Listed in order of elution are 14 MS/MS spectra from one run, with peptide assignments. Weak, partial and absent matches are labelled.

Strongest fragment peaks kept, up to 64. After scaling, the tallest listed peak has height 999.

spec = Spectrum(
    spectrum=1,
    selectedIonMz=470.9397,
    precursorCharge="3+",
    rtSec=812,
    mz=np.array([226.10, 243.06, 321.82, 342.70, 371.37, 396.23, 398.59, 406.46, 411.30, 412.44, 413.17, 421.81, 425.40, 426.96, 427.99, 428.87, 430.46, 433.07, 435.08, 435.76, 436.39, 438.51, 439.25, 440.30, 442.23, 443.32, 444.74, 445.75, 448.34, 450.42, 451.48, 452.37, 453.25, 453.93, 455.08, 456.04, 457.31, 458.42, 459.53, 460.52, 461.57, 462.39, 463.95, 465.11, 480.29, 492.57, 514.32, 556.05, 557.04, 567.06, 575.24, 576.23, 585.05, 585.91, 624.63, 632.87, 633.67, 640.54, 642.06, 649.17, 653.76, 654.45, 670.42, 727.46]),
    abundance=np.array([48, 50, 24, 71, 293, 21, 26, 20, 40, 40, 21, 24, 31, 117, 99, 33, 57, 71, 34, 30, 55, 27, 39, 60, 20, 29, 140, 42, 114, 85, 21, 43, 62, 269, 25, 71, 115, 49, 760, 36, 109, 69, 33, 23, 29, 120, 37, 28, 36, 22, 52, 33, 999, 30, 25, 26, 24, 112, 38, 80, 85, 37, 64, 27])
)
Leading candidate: NQGKLEVK[Carbamidomethyl]PNVK, likely
Explained peaks:
| m/z | ion |
|---|---|
| 243.06 | b(2) |
| 371.37 | y(6)^2 or y(9)^3 |
| 426.96 | y(7)-H2O^2 or y(11)-H2O^3 |
| 457.31 | y(4) |
| 492.57 | y(8)^2 |
| 585.05 | y(10)^2 |
| 670.42 | b(6) |

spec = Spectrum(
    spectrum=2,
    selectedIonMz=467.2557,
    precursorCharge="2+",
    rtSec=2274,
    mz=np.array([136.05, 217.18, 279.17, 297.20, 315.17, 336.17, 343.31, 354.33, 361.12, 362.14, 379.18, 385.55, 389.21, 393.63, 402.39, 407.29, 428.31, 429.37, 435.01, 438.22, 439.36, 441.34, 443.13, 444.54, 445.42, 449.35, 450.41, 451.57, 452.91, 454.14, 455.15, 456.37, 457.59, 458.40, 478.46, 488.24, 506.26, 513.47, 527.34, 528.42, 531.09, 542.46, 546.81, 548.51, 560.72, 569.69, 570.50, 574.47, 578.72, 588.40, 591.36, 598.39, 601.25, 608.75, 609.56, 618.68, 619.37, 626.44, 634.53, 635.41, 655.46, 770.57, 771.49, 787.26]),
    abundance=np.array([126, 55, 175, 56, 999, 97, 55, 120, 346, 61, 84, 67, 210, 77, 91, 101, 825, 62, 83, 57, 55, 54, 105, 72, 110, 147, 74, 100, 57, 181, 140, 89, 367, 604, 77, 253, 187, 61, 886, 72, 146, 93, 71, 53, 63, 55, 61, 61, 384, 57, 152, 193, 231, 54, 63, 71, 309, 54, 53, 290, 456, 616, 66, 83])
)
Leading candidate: YN[Deamidated]GAVIPAK, near certain
Explained peaks:
| m/z | ion |
|---|---|
| 279.17 | b(2) |
| 297.20 | y(3)-H2O |
| 315.17 | y(3) |
| 336.17 | b(3) |
| 379.18 | a(4) |
| 389.21 | b(4)-H2O |
| 407.29 | b(4) |
| 428.31 | y(4) |
| 429.37 | y(4) iso1 |
| 458.40 | p-H2O^2 |
| 488.24 | b(5)-H2O |
| 506.26 | b(5) |
| 527.34 | y(5) |
| 528.42 | y(5) iso1 |
| 591.36 | a(6) |
| 598.39 | y(6) |
| 601.25 | b(6)-H2O |
| 619.37 | b(6) |
| 655.46 | y(7) |
| 770.57 | y(8) |
| 771.49 | y(8) iso1 |

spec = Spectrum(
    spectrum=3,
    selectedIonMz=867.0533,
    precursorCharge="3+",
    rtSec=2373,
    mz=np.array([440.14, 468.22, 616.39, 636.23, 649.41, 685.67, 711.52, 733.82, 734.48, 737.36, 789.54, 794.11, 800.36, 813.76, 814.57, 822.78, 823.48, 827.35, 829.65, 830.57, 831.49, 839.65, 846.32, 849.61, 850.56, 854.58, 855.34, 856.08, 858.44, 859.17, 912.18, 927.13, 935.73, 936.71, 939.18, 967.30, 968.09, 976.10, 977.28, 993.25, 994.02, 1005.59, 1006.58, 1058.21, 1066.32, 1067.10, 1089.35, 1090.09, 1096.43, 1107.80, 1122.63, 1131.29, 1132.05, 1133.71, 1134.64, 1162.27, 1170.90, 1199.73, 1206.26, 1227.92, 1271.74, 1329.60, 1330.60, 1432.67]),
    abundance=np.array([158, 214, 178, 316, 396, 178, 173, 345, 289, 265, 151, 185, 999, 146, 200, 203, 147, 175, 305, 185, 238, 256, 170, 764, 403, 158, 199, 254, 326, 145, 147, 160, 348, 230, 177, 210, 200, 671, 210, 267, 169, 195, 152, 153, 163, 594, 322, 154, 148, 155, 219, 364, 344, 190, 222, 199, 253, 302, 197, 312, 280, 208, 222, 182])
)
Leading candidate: GSH[Carbamidomethyl]EFDENQEVHQNNQPEYLK, toss-up / [Carbamidomethyl]-GSHEFDENQEVHQNNQPEYLK, long shot
Explained peaks (first sequence):
| m/z | ion |
|---|---|
| 440.14 | a(4) |
| 468.22 | b(4) |
| 636.23 | y(10)^2 |
| 649.41 | y(5) |
| 685.67 | y(11)^2 |
| 711.52 | y(17)^3 |
| 733.82 | b(12)^2 |
| 855.34 | b(14)^2 |
| 859.17 | b(7) |
| 912.18 | b(15)^2 |
| 935.73 | y(15)^2 |
| 976.10 | b(16)^2 |
| 993.25 | y(16)^2 |
| 1005.59 | y(8) |
| 1006.58 | y(8) iso1 |
| 1089.35 | b(18)^2 |
| 1131.29 | y(18)^2 |
| 1133.71 | y(9) |
| 1170.90 | b(19)^2 |
| 1227.92 | y(19)^2 |
| 1271.74 | y(20)^2 |
| 1329.60 | b(11) |

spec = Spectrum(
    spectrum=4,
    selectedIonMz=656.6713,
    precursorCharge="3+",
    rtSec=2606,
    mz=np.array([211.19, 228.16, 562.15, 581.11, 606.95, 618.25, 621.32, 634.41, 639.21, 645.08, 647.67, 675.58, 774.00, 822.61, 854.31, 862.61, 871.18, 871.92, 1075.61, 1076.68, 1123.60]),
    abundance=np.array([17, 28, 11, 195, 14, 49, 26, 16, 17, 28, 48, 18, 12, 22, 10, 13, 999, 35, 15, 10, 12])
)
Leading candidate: VQPPH[Carbamidomethyl]YVDKNDPFVQK, long shot / VQPPHYVDK[Carbamidomethyl]NDPFVQK, long shot / VQPPHYVDKND[Carbamidomethyl]PFVQK, long shot
Explained peaks (first sequence):
| m/z | ion |
|---|---|
| 228.16 | b(2) |
| 581.11 | y(14)^3 |
| 822.61 | y(13)^2 |
| 871.18 | y(14)^2 |

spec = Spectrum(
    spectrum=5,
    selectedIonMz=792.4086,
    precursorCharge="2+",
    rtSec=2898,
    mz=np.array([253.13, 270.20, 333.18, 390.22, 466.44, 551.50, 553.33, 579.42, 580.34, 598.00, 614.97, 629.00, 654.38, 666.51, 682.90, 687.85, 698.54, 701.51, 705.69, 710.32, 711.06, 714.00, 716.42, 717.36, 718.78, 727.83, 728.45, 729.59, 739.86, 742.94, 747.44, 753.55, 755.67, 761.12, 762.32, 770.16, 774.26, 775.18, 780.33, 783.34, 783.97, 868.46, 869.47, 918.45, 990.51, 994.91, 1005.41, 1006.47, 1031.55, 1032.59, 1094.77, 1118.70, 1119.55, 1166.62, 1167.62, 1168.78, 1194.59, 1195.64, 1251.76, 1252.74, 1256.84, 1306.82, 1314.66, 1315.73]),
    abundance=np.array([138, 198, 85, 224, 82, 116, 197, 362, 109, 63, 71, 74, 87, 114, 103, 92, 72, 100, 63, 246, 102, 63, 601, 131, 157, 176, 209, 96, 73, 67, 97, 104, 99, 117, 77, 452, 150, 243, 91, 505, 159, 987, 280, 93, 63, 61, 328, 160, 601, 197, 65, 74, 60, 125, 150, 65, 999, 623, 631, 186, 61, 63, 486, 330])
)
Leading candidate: IRPVISSDYYGK[Carbamidomethyl]E, likely
Explained peaks:
| m/z | ion |
|---|---|
| 253.13 | b(2)-NH3 |
| 270.20 | b(2) |
| 333.18 | y(2) |
| 390.22 | y(3) |
| 466.44 | b(4) |
| 551.50 | a(5) |
| 553.33 | y(4) |
| 579.42 | b(5) |
| 580.34 | b(5) iso1 |
| 598.00 | b(10)^2 |
| 666.51 | b(6) |
| 716.42 | y(5) |
| 717.36 | y(5) iso1 |
| 753.55 | b(7) |
| 783.34 | p-H2O^2 |
| 868.46 | b(8) |
| 869.47 | b(8) iso1 |
| 918.45 | y(7) |
| 1005.41 | y(8) |
| 1006.47 | y(8) iso1 |
| 1031.55 | b(9) |
| 1032.59 | b(9) iso1 |
| 1118.70 | y(9) |
| 1119.55 | y(9) iso1 |
| 1166.62 | a(10) |
| 1194.59 | b(10) |
| 1195.64 | b(10) iso1 |
| 1251.76 | b(11) |
| 1252.74 | b(11) iso1 |
| 1314.66 | y(11) |
| 1315.73 | y(11) iso1 |

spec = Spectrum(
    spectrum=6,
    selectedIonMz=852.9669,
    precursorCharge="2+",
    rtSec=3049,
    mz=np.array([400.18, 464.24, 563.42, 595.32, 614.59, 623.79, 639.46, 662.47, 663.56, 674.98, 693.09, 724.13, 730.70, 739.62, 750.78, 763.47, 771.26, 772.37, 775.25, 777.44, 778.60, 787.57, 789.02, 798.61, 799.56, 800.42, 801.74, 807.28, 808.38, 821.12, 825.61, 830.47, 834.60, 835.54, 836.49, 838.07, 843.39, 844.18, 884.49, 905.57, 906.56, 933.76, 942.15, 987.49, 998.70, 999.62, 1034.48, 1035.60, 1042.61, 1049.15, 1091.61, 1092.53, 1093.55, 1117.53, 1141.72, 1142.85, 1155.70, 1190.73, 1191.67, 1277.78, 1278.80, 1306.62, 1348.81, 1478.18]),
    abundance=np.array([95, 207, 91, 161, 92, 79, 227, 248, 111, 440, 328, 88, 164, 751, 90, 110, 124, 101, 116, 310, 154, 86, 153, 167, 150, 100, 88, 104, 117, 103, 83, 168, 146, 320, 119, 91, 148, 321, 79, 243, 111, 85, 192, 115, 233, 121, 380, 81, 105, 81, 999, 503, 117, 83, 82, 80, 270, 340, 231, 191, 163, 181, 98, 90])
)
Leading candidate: LIEASVGEKDVVTTSR as its M+1 isotope, near certain
Explained peaks:
| m/z | ion |
|---|---|
| 464.24 | y(4) |
| 563.42 | y(5) |
| 595.32 | b(6)-H2O |
| 639.46 | y(12)^2 |
| 662.47 | y(6) |
| 663.56 | y(6) iso1 |
| 674.98 | y(13)^2 |
| 739.62 | y(14)^2 |
| 777.44 | y(7) |
| 778.60 | y(7) iso1 |
| 843.39 | p-H2O^2 |
| 905.57 | y(8) |
| 906.56 | y(8) iso1 |
| 1034.48 | y(9) |
| 1035.60 | y(9) iso1 |
| 1042.61 | b(10) |
| 1091.61 | y(10) |
| 1092.53 | y(10) iso1 |
| 1141.72 | b(11) |
| 1190.73 | y(11) |
| 1191.67 | y(11) iso1 |
| 1277.78 | y(12) |
| 1278.80 | y(12) iso1 |
| 1348.81 | y(13) |

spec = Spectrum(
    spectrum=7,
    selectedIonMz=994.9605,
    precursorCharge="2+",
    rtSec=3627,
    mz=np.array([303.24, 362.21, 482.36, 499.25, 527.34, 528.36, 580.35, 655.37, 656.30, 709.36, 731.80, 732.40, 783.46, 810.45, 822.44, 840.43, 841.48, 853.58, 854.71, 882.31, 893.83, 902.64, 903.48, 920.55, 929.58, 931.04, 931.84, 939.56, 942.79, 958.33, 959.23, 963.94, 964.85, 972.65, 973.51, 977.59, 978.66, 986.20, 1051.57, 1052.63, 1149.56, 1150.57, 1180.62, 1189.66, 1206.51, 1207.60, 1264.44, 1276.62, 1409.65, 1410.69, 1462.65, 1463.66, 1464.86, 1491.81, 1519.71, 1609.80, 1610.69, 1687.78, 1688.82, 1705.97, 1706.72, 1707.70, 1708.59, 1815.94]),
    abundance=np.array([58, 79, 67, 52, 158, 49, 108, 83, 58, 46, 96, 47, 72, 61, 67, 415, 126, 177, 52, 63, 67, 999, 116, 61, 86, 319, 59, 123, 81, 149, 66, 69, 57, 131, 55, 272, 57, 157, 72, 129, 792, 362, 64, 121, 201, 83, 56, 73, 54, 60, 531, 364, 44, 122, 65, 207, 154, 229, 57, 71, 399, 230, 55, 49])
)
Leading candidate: [Carbamidomethyl]-KPPFPTDGYGYEYNQR, toss-up / K[Carbamidomethyl]PPFPTDGYGYEYNQR, long shot
Explained peaks (first sequence):
| m/z | ion |
|---|---|
| 303.24 | y(2) |
| 362.21 | b(3)-H2O |
| 499.25 | a(4) |
| 527.34 | b(4) |
| 528.36 | b(4) iso1 |
| 580.35 | y(4) |
| 709.36 | y(5) |
| 731.80 | y(12)^2 |
| 822.44 | b(7)-H2O |
| 840.43 | b(7) |
| 841.48 | b(7) iso1 |
| 902.64 | y(15)^2 |
| 929.58 | y(7) |
| 986.20 | p-H2O^2 |
| 1149.56 | y(9) |
| 1150.57 | y(9) iso1 |
| 1264.44 | y(10) |
| 1409.65 | b(12) |
| 1462.65 | y(12) |
| 1463.66 | y(12) iso1 |
| 1609.80 | y(13) |
| 1610.69 | y(13) iso1 |
| 1706.72 | y(14) |
| 1707.70 | y(14) iso1 |

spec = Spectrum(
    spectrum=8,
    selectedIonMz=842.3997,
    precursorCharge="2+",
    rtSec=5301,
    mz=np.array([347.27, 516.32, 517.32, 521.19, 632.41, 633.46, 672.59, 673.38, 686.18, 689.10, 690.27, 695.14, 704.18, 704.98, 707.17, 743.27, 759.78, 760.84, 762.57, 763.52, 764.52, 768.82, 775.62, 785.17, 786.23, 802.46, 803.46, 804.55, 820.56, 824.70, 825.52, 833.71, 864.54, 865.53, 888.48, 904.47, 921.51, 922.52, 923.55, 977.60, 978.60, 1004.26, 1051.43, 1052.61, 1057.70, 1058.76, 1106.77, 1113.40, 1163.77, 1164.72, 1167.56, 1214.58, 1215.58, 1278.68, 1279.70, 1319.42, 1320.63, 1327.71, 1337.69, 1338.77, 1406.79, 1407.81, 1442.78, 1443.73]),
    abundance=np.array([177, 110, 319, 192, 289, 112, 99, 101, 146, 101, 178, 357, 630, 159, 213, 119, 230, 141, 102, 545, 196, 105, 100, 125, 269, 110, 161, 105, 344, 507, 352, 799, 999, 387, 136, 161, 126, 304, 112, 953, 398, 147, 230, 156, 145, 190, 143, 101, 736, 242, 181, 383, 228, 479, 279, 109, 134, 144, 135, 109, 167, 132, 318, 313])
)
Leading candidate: YNQN[Deamidated]GELTMDGISLK, near certain
Explained peaks:
| m/z | ion |
|---|---|
| 347.27 | y(3) |
| 517.32 | y(5) |
| 521.19 | b(4) |
| 632.41 | y(6) |
| 633.46 | y(6) iso1 |
| 690.27 | b(6)-NH3 |
| 704.18 | y(13)^2 |
| 763.52 | y(7) |
| 764.52 | y(7) iso1 |
| 802.46 | b(7)-H2O |
| 803.46 | b(7)-NH3 |
| 804.55 | b(7)-NH3 iso1 |
| 820.56 | b(7) |
| 833.71 | p-H2O^2 |
| 864.54 | y(8) |
| 865.53 | y(8) iso1 |
| 904.47 | b(8)-NH3 |
| 921.51 | b(8) |
| 977.60 | y(9) |
| 978.60 | y(9) iso1 |
| 1106.77 | y(10) |
| 1163.77 | y(11) |
| 1164.72 | y(11) iso1 |
| 1167.56 | b(10) |
| 1278.68 | y(12) |
| 1279.70 | y(12) iso1 |
| 1320.63 | b(12)-NH3 |
| 1337.69 | b(12) |
| 1338.77 | b(12) iso1 |
| 1406.79 | y(13) |
| 1407.81 | y(13) iso1 |

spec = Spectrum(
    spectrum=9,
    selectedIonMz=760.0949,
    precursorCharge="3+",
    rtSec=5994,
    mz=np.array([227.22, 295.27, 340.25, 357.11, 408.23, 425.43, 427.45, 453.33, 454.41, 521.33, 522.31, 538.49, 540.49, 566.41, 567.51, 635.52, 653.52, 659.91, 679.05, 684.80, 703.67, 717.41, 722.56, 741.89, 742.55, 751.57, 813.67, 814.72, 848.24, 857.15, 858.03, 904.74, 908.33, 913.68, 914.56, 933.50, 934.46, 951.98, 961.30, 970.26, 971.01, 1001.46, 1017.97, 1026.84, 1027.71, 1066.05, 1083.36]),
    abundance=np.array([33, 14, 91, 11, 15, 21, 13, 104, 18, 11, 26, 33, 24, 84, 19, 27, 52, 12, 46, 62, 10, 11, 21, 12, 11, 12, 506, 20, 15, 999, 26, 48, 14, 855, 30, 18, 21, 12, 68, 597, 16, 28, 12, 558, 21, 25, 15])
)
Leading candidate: LLIILSPSGAYYGGETLK[Carbamidomethyl]PTK, long shot / LLIILSPSGAYYGGE[Carbamidomethyl]TLKPTK, long shot
Explained peaks (first sequence):
| m/z | ion |
|---|---|
| 227.22 | b(2) |
| 340.25 | b(3) |
| 425.43 | a(4) |
| 453.33 | b(4) |
| 454.41 | b(4) iso1 |
| 538.49 | a(5) |
| 566.41 | b(5) |
| 567.51 | b(5) iso1 |
| 635.52 | b(6)-H2O |
| 653.52 | b(6) |
| 813.67 | y(15)^2 |
| 857.15 | y(16)^2 |
| 913.68 | y(17)^2 |
| 970.26 | y(18)^2 |
| 1026.84 | y(19)^2 |

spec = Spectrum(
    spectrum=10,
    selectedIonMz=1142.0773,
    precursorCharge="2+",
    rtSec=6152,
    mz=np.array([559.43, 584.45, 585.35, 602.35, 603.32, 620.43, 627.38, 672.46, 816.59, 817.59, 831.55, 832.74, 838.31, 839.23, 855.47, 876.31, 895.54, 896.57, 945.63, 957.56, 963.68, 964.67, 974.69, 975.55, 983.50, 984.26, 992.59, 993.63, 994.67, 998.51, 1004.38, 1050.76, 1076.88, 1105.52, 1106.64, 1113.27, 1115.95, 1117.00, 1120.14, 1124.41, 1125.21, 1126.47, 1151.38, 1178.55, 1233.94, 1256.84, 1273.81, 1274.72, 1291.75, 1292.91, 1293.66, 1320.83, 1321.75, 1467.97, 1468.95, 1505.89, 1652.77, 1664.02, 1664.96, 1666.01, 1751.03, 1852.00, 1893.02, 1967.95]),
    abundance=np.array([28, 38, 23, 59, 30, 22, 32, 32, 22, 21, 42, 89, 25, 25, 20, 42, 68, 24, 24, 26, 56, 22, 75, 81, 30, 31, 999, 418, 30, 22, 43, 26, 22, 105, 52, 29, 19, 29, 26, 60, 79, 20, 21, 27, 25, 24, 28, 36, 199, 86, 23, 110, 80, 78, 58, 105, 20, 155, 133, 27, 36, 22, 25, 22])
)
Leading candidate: [Carbamidomethyl]-LFNTSPVFSQIPGPNHVESR, likely
Explained peaks:
| m/z | ion |
|---|---|
| 602.35 | b(5)-H2O |
| 620.43 | b(5) |
| 627.38 | y(5) |
| 816.59 | b(7) |
| 832.74 | y(15)^2 |
| 876.31 | y(16)^2 |
| 895.54 | y(8) |
| 896.57 | y(8) iso1 |
| 945.63 | b(8)-H2O |
| 963.68 | b(8) |
| 964.67 | b(8) iso1 |
| 975.55 | y(9)-NH3 |
| 992.59 | y(9) |
| 993.63 | y(9) iso1 |
| 1050.76 | b(9) |
| 1105.52 | y(10) |
| 1106.64 | y(10) iso1 |
| 1273.81 | b(11)-H2O |
| 1274.72 | b(11)-NH3 |
| 1291.75 | b(11) |
| 1292.91 | b(11) iso1 |
| 1320.83 | y(12) |
| 1321.75 | y(12) iso1 |
| 1467.97 | y(13) |
| 1468.95 | y(13) iso1 |
| 1664.02 | y(15) |
| 1664.96 | y(15) iso1 |
| 1751.03 | y(16) |
| 1852.00 | y(17) |
| 1893.02 | b(17) |

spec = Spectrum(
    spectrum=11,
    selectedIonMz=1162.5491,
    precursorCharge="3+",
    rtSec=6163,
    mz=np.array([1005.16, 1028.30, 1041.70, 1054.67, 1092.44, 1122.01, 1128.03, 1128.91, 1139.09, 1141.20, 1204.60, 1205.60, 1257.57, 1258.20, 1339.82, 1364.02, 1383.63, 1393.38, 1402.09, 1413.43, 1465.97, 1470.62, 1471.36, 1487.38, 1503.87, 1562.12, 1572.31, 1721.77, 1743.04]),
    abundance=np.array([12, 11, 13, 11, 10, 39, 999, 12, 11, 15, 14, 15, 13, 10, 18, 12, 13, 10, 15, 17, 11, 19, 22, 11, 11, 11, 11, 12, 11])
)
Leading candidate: SMQQAHYDDVN[Deamidated]LGHFGLSAEYYTHFTSPIR, toss-up / SMQQAHYDDVNLGHFGLSAEYYTHFTSPIR as its M+1 isotope, long shot
Explained peaks (first sequence): -

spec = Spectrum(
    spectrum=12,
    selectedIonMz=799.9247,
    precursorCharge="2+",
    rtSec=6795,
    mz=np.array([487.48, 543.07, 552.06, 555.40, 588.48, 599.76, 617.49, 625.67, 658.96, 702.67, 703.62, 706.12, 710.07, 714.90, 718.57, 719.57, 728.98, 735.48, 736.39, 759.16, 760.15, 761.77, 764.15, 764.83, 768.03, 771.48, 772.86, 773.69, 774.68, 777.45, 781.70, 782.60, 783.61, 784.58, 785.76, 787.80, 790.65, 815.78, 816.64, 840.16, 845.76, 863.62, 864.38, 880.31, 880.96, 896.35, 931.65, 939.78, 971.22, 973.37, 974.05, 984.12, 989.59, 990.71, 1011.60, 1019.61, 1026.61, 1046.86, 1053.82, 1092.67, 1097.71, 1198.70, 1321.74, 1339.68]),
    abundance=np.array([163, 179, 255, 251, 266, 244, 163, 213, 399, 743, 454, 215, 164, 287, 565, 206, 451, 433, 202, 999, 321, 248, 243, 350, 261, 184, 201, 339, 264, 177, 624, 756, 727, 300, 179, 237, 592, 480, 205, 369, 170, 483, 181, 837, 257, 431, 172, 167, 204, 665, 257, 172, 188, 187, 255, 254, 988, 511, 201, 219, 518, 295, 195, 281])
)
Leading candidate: GLTETAYQFTAGVLK, near certain
Explained peaks:
| m/z | ion |
|---|---|
| 487.48 | y(5) |
| 555.40 | b(6)-H2O |
| 588.48 | y(6) |
| 714.90 | y(13)^2 |
| 735.48 | y(7) |
| 771.48 | y(14)^2 |
| 790.65 | p-H2O^2 |
| 863.62 | y(8) |
| 1011.60 | b(9) |
| 1026.61 | y(9) |
| 1097.71 | y(10) |
| 1198.70 | y(11) |
| 1321.74 | b(13)-H2O |
| 1339.68 | b(13) |

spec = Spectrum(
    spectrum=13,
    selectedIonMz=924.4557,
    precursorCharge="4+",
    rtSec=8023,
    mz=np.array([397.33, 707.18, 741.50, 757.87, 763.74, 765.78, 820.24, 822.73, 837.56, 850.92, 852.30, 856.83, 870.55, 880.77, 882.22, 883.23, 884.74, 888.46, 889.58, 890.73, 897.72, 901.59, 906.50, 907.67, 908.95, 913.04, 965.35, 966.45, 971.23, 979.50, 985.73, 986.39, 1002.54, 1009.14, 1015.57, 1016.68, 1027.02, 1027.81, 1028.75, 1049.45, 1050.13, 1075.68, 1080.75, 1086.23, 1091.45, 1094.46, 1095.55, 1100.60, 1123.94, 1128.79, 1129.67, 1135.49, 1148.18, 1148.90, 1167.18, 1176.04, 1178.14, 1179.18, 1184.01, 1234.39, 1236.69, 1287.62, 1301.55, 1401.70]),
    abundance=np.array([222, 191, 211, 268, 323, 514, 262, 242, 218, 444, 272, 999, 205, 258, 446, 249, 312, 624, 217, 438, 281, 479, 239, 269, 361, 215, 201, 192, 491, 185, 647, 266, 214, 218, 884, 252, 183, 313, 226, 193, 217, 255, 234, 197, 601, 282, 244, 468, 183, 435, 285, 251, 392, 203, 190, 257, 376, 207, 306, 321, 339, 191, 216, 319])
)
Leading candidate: KAQEDVLEGLTEVLNKN[Deamidated]GLQLGDTLNC[Carbamidomethyl]SGAESYK, likely / KAQ[Deamidated]EDVLEGLTEVLNKNGLQLGDTLNC[Carbamidomethyl]SGAESYK, long shot / KAQEDVLEGLTEVLN[Deamidated]KNGLQLGDTLNC[Carbamidomethyl]SGAESYK, long shot
Explained peaks (first sequence):
| m/z | ion |
|---|---|
| 397.33 | y(3) |
| 707.18 | b(13)^2 |
| 741.50 | y(7) |
| 763.74 | b(14)^2 |
| 765.78 | b(21)^3 |
| 856.83 | b(24)^3 |
| 884.74 | b(16)^2 |
| 901.59 | y(8) |
| 985.73 | b(27)^3 |
| 1015.57 | y(9) |
| 1016.68 | y(9) iso1 |
| 1091.45 | b(20)^2 |
| 1100.60 | b(31)^3 |
| 1128.79 | y(10) |
| 1129.67 | y(10) iso1 |
| 1401.70 | y(13) |

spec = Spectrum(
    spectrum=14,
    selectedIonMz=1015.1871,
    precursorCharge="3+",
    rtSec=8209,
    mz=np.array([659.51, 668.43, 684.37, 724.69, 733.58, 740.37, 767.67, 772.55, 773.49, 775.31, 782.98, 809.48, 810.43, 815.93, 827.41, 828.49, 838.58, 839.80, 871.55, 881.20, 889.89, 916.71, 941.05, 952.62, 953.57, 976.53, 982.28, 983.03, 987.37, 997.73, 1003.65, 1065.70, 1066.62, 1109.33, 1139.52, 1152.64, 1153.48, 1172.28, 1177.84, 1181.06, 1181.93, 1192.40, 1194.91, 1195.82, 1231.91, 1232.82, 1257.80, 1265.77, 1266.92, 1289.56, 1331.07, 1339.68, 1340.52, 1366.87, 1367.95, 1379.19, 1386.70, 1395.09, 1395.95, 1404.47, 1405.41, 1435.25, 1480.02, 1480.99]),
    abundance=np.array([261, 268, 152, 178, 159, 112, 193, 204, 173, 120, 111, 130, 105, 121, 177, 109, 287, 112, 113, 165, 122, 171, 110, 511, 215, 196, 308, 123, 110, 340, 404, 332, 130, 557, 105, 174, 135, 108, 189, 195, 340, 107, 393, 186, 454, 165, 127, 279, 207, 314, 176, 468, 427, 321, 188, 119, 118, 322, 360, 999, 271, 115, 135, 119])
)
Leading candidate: VHETDTGSPEVQ[Deamidated]IAVLTAEINAVNEHLR, toss-up / VHETDTGSPEVQIAVLTAEIN[Deamidated]AVNEHLR, long shot
Explained peaks (first sequence):
| m/z | ion |
|---|---|
| 668.43 | y(5) |
| 733.58 | b(14)^2 |
| 740.37 | b(7) |
| 767.67 | y(6) |
| 782.98 | b(15)^2 |
| 809.48 | b(8)-H2O |
| 827.41 | b(8) |
| 828.49 | b(8) iso1 |
| 838.58 | y(7) |
| 881.20 | b(17)-H2O^2 |
| 916.71 | b(18)-H2O^2 |
| 952.62 | y(8) |
| 953.57 | y(8) iso1 |
| 982.28 | y(27)^3 |
| 1065.70 | y(9) |
| 1066.62 | y(9) iso1 |
| 1109.33 | y(20)^2 |
| 1139.52 | b(22)^2 |
| 1152.64 | b(11) |
| 1153.48 | b(11) iso1 |
| 1194.91 | y(10) |
| 1195.82 | y(10) iso1 |
| 1231.91 | y(23)^2 |
| 1265.77 | y(11) |
| 1266.92 | y(11) iso1 |
| 1289.56 | y(24)^2 |
| 1339.68 | y(25)^2 |
| 1366.87 | y(12) |
| 1367.95 | y(12) iso1 |
| 1404.47 | y(26)^2 |
| 1435.25 | b(27)^2 |
| 1480.02 | y(13) |
| 1480.99 | y(13) iso1 |

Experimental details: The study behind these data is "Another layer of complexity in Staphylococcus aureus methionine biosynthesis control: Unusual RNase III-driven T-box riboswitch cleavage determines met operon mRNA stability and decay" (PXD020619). The sample under study is from Staphylococcus aureus subsp. aureus str. Newman. Sample details: strain: Newman; material: cells; medium: chemically defined medium without methionine; treatment: methionine addition after methionine deprivation; dose: 10 mM methionine; time: 240 min after methionine addition; method: Orbitrap Elite, label-free. The enzyme used for digestion was trypsin. Method used for fragmentation: CID. The fragment scans are low resolution (about ±0.5 m/z).